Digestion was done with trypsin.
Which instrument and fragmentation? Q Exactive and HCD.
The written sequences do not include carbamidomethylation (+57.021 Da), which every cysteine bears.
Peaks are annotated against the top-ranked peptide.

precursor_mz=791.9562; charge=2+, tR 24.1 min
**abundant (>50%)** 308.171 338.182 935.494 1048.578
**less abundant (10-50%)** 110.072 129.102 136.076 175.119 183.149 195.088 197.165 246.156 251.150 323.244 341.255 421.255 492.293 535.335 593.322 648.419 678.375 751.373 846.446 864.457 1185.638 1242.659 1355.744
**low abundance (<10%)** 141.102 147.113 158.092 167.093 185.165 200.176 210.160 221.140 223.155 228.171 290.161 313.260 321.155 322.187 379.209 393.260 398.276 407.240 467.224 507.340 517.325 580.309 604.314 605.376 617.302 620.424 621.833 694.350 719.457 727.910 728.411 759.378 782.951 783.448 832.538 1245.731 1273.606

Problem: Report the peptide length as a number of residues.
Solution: The peptide is 14 residues long.

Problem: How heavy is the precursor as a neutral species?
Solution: 1581.898 Da, the result of (m/z minus 1.00728) times 2.

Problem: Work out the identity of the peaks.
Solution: 175.119 [y1], 338.182 [y2], 467.224 [y3], 580.309 [y4], 694.350 [y5], 751.373 [y6], 864.457 [y7], 935.494 [y8], 1048.578 [y9], 1185.638 [y10], 593.322 [y10(2+)], 1242.659 [y11], 621.833 [y11(2+)], 1355.744 [y12], 678.375 [y12(2+)], 727.910 [y13(2+)], 228.171 [b2], 341.255 [b3], 398.276 [b4], 535.335 [b5], 648.419 [b6], 719.457 [b7], 832.538 [b8], 1245.731 [b12], 158.092 [y1-NH3], 321.155 [y2-NH3], 846.446 [y7-H2O], 210.160 [b2-H2O], 323.244 [b3-H2O], 517.325 [b5-H2O], 200.176 [a2], 313.260 [a3], 507.340 [a5], 620.424 [a6], 782.951 [parent-H2O(2+)], 783.448 [parent-NH3(2+)], 167.093 [GH-CO internal], 195.088 [GH internal], 223.155 [HL-CO internal], 251.150 [HL internal], 308.171 [IGH internal], 322.187 [HLA internal], 379.209 [GHLA internal], 407.240 [VIGH internal], 421.255 [IGHL internal], 110.072 [imm. H], 136.076 [imm. Y], 728.411 [y13(2+) 13C]

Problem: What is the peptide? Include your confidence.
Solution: KVIGHLALGNLEYR
Match confidence: 0.99

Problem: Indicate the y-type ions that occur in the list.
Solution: y1, y2, y3, y4, y5, y6, y7, y8, y9, y10, y11, y12 and y13.

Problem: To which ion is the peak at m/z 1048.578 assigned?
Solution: m/z 1048.578 represents y9, namely the last 9 residues (LALGNLEYR), charge 1+.

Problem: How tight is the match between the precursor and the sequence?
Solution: The error is -0.8 ppm, given a calculated m/z of 791.9568.

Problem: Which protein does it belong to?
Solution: ATP synthase gamma chain (atpG, B6EHG5), residues 51 to 64.